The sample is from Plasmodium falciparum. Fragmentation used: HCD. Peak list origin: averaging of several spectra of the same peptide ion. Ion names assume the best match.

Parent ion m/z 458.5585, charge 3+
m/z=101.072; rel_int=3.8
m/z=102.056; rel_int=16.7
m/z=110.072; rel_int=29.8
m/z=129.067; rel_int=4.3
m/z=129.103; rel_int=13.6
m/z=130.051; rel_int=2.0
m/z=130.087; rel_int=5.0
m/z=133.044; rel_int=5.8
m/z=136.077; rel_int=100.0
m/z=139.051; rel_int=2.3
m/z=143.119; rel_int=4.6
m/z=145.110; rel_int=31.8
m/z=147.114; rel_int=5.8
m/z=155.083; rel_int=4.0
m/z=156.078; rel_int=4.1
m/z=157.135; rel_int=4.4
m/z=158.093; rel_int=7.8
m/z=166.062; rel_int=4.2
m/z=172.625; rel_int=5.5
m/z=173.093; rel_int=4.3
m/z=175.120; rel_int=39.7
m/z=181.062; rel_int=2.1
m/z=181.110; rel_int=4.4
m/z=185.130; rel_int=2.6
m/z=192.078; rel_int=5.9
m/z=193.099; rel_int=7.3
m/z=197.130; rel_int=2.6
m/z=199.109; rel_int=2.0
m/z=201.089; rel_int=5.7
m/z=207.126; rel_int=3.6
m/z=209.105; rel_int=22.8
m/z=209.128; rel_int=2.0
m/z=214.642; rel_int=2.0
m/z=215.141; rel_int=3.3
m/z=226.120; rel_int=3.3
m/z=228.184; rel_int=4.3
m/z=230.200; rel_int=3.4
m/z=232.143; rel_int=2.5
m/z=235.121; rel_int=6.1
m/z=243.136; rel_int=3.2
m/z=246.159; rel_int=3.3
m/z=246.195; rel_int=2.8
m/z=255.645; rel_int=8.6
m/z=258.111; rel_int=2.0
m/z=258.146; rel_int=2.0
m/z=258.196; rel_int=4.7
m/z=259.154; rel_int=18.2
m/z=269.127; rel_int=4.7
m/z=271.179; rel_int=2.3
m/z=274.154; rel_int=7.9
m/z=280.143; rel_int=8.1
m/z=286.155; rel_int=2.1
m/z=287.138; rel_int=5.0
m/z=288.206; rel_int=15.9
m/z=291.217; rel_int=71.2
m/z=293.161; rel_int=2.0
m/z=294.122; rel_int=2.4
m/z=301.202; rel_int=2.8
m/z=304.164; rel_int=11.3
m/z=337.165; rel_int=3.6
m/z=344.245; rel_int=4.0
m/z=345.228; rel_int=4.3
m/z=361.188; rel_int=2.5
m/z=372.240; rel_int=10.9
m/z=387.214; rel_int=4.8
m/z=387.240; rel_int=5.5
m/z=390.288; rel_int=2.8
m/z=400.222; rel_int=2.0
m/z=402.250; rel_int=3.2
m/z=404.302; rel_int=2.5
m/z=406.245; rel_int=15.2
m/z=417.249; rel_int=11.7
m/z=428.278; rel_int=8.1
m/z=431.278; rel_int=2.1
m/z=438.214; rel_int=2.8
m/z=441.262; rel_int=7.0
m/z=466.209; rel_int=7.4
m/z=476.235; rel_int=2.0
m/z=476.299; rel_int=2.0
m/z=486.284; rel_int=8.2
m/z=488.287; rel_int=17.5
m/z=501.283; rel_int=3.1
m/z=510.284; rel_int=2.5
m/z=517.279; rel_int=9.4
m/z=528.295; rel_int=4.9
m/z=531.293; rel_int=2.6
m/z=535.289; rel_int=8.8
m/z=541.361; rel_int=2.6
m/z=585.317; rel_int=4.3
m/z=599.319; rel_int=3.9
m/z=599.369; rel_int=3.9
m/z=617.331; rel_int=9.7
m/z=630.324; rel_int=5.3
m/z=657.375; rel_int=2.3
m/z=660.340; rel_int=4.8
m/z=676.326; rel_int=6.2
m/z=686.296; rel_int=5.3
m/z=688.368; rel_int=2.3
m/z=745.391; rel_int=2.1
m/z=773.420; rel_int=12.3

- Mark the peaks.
    102.056 E immonium
  133.044 C(cam) immonium
  136.077 Y immonium
  145.110 cleaved tag
  259.154 b1
  291.217 y1
  344.245 a2
  372.240 b2
  406.245 y2
  431.278 a3
  441.262 b3-18
  517.279 y3-18
  535.289 y3
  676.326 b5

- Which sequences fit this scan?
  [iTRAQ4plex]-NISC[Carbamidomethyl]GYEDK[iTRAQ4plex] [almost certain]